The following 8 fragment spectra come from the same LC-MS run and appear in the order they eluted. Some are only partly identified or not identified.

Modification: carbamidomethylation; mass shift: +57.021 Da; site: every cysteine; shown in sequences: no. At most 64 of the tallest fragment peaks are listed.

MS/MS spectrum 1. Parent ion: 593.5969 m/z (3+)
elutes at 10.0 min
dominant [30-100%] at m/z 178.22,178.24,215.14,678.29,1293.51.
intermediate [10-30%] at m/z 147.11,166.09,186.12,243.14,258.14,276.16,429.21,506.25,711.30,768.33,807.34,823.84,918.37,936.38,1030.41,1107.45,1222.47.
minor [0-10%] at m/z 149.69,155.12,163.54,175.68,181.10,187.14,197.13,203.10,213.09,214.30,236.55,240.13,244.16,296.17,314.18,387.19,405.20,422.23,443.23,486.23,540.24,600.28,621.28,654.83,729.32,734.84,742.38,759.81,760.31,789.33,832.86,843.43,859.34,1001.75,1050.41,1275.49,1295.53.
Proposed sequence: LEGGKAN[Deamidated]GNEEGDTEEK at M+1, 0.90
Identified fragments: 147.11 is y1 +K | 276.16 is y2 +E | 405.20 is y3 +E | 203.10 is y3++ | 506.25 is y4 +T | 621.28 is y5 +D | 678.29 is y6 +G | 807.34 is y7 +E | 936.38 is y8 +E | 1050.41 is y9 +N | 1107.45 is y10 +G | 1222.47 is y11 +N[Deamidated] | 1293.51 is y12 +A | 711.30 is y13++ +K | 768.33 is y15++ +GG | 832.86 is y16++ +E | 243.14 is b2 +LE | 486.23 is b10++ | 258.14 is y2-H2O | 387.19 is y3-H2O | 789.33 is y7-H2O | 918.37 is y8-H2O | 1275.49 is y12-H2O | 759.81 is y15-NH3++ | 823.84 is y16-H2O++ | 215.14 is a2 | 186.12 is int. GK | 314.18 is int. GGKA | 760.31 is y15-NH3++ 13C

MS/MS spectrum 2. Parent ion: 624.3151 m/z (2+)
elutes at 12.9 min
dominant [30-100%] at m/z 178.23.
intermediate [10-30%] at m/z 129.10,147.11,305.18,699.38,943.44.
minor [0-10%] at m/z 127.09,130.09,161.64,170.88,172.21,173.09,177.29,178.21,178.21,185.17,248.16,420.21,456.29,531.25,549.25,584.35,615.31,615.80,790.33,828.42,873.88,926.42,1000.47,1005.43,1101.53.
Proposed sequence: RISVQN[Deamidated]EDGTK, 0.99
Identified fragments: 147.11 is y1 +K | 248.16 is y2 +T | 305.18 is y3 +G | 420.21 is y4 +D | 549.25 is y5 +E | 456.29 is b4 | 584.35 is b5 +Q | 699.38 is b6 +N[Deamidated] | 828.42 is b7 +E | 943.44 is b8 +D | 1000.47 is b9 +G | 1101.53 is b10 +T | 129.10 is y1-H2O | 130.09 is y1-NH3 | 531.25 is y5-H2O | 926.42 is b8-NH3 | 615.31 is precursor-H2O++ | 615.80 is precursor-NH3++

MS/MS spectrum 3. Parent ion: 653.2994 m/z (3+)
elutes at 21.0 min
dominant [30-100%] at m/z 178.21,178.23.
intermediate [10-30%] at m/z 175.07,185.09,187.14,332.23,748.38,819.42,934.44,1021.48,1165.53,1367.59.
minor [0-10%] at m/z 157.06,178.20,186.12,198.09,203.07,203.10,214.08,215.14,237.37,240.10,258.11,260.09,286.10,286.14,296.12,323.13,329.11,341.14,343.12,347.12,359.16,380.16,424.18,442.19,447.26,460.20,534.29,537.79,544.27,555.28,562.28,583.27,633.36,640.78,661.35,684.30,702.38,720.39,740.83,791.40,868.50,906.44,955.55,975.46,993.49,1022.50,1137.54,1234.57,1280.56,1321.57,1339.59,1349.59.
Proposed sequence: SSTTTISDGSSDASVS[Formyl]DGKK, 0.70; or SSTTTISDGSSDAS[Formyl]VSDGKK, 0.15
Same sequence; the site is what is uncertain.
Identified fragments, taking the likeliest candidate: 332.23 is y3 +GKK | 447.26 is y4 +D | 562.28 is y5 +S[Formyl] | 661.35 is y6 +V | 748.38 is y7 +S | 819.42 is y8 +A | 934.44 is y9 +D | 1021.48 is y10 +S | 1165.53 is y12 +GS | 583.27 is y12++ | 1280.56 is y13 +D | 640.78 is y13++ | 1367.59 is y14 +S | 684.30 is y14++ | 740.83 is y15++ +I | 175.07 is b2 +SS | 544.27 is y5-H2O | 1349.59 is y14-H2O | 157.06 is b2-H2O | 258.11 is b3-H2O | 359.16 is b4-H2O | 460.20 is b5-H2O | 260.09 is int. SDG | 347.12 is int. SDGS

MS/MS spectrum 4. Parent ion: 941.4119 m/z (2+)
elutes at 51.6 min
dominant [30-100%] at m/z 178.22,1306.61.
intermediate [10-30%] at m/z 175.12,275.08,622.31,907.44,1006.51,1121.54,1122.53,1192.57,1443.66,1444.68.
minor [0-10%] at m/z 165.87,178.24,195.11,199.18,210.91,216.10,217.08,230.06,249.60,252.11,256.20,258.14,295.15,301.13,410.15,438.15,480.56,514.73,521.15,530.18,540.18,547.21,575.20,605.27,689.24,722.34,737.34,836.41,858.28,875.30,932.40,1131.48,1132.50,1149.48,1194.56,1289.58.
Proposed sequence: CNYHNADVAVDFYHR at M+1, 0.99
Identified fragments: 175.12 is y1 +R | 622.31 is y4 +FYH | 737.34 is y5 +D | 836.41 is y6 +V | 907.44 is y7 +A | 1006.51 is y8 +V | 1121.54 is y9 +D | 1192.57 is y10 +A | 1306.61 is y11 +N | 1443.66 is y12 +H | 722.34 is y12++ | 275.08 is b2 +CN | 438.15 is b3 +Y | 575.20 is b4 +H | 689.24 is b5 +N | 875.30 is b7 +AD | 295.15 is y2-NH3 | 605.27 is y4-NH3 | 1289.58 is y11-NH3 | 858.28 is b7-NH3 | 410.15 is a3 | 547.21 is a4 | 932.40 is precursor-NH3++ | 252.11 is int. HN | 301.13 is int. YH | 1444.68 is y12 13C

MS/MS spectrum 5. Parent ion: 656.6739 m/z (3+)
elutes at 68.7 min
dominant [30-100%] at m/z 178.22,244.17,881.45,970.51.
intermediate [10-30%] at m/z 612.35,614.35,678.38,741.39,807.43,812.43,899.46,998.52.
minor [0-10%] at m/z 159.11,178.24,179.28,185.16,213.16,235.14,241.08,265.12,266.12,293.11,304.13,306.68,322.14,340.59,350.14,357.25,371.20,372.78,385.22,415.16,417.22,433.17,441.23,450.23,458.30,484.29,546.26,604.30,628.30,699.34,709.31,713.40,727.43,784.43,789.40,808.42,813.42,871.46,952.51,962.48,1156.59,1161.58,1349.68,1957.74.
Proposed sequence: IRDVQEASVYEGYTLPK, 0.99
Identified fragments: 244.17 is y2 +PK | 357.25 is y3 +L | 458.30 is y4 +T | 678.38 is y6 +GY | 807.43 is y7 +E | 1156.59 is y10 +SVY | 385.22 is b3 +IRD | 484.29 is b4 +V | 612.35 is b5 +Q | 306.68 is b5++ | 741.39 is b6 +E | 371.20 is b6++ | 812.43 is b7 +A | 899.46 is b8 +S | 450.23 is b8++ | 998.52 is b9 +V | 1161.58 is b10 +Y | 881.45 is b8-H2O | 441.23 is b8-H2O++ | 713.40 is a6 | 784.43 is a7 | 871.46 is a8 | 265.12 is int. YT | 293.11 is int. YE | 304.13 is int. GYT-H2O | 322.14 is int. GYT

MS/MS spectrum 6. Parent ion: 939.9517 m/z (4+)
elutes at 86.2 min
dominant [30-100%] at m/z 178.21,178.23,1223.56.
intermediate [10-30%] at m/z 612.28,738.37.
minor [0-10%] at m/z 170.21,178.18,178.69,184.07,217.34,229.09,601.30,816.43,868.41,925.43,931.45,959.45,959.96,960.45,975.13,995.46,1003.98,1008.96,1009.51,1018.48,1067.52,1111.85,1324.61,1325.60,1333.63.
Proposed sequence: NNSSLATHEEIHPTGM[Oxidation]ISVVANLTPWSDHNQSPR at M+1, 0.60; or something else, 0.40
Identified fragments: 601.30 is y5 | 738.37 is y6 +H | 1223.56 is y10 | 612.28 is y10++ | 1324.61 is y11 +T | 229.09 is b2 +NN | 1333.63 is b12 | 1067.52 is b20++ | 959.45 is b18-H2O++ | 1008.96 is b19-H2O++ | 959.96 is b18-H2O++ 13C

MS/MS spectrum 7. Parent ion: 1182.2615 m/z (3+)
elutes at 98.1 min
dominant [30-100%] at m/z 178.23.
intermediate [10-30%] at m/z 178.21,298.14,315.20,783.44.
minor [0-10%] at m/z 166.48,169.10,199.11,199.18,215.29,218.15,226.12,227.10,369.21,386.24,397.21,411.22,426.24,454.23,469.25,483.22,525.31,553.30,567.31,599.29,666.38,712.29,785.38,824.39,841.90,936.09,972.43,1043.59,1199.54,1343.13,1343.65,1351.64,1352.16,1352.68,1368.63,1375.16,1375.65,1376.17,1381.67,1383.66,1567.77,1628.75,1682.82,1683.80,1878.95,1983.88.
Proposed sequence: IIPEAVGVPQQENNIM[Oxidation]IN[Deamidated]GESHNFLPASAAAPAK, 0.55; or something else, 0.45
Identified fragments: 218.15 is y2 +AK | 315.20 is y3 +P | 386.24 is y4 +A | 783.44 is y9 | 1043.59 is y11 +FL | 1567.77 is y16 | 1682.82 is y17 +N[Deamidated] | 841.90 is y17++ | 1383.66 is y26++ | 1381.67 is b25++ | 369.21 is y4-NH3 | 1375.16 is y26-NH3++ | 199.18 is a2 | 298.14 is int. PEA | 397.21 is int. PEAV | 454.23 is int. PEAVG | 483.22 is int. PQQE | 553.30 is int. PEAVGV

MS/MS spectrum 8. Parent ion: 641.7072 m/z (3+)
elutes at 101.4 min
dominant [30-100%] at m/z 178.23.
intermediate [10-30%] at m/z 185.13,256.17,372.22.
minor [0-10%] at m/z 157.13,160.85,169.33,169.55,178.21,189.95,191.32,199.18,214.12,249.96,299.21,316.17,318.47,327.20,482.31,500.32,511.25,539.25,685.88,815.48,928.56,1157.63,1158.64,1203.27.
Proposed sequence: LAAAILGGVDNIW[Oxidation]IKPGAK, 0.75; or something else, 0.25
Identified fragments: 372.22 is y4 | 500.32 is y5 +K | 815.48 is y7 +W[Oxidation]I | 928.56 is y8 +I | 1157.63 is y10 +DN | 685.88 is y13++ +GGV | 185.13 is b2 +LA | 256.17 is b3 +A | 327.20 is b4 +A | 157.13 is a2 | 299.21 is a4 | 214.12 is int. AAA | 1158.64 is y10 13C

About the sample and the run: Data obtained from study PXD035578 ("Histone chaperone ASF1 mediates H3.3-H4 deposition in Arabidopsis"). The sample originates from Arabidopsis thaliana. The study asks whether the Arabidopsis histone chaperone ASF1 works with the HIRA (H3.3) or CAF-1 (H3.1) deposition pathway. Immunoprecipitation-mass spectrometry of tagged ASF1A and ASF1B from inflorescences identified interacting proteins, alongside genetic, chromatin and transcriptomic analyses of asf1 mutants. Co-immunoprecipitation of epitope-tagged ASF1 from young inflorescences; urea digestion with Lys-C and trypsin; C18 desalting; 140 min nano-LC gradient on an in-house ReproSil C18 column; Orbitrap Fusion/Lumos MS/MS. Sample conditions: strain: Col-0; method: IP-MS, 140 min gradient, Orbitrap. Peptides were generated by digestion with trypsin. Fragmentation mode: HCD.